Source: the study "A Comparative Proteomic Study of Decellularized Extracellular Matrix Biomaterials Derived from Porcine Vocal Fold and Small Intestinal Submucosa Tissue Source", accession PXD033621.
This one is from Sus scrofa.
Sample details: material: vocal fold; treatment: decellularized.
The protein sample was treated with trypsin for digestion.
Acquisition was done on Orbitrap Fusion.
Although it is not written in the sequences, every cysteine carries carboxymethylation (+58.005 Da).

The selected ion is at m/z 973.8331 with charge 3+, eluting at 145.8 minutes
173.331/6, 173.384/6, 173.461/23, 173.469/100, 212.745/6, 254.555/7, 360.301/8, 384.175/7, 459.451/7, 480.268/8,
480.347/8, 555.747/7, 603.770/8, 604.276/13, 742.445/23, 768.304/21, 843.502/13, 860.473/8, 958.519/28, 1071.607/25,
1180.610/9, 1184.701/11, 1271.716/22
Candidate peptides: {"FM[+15.9949]CAQLPNQVLESISIIDTPGILSGAK": "highly likely, 90%"}
Formula: C128H211N31O42S2
Precursor mass error: +0.2 ppm
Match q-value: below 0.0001
Measured neutral mass: 2918.477 Da
Order not shown by the fragments: F1-L6, P7-I14, P20-K27
Fragment assignments:
173.331/6 [?], 173.384/6 [?], 173.461/23 [?], 173.469/100 [?], 212.745/6 [?], 254.555/7 [?], 360.301/8 [?], 384.175/7 [?], 459.451/7 [?], 480.268/8 [?],
480.347/8 [?], 555.747/7 [?], 603.770/8 [?], 604.276/13 [?], 742.445/23 [y8], 768.304/21 [b6], 843.502/13 [y9], 860.473/8 [?], 958.519/28 [y10], 1071.607/25 [y11],
1180.610/9 [?], 1184.701/11 [y12], 1271.716/22 [y13]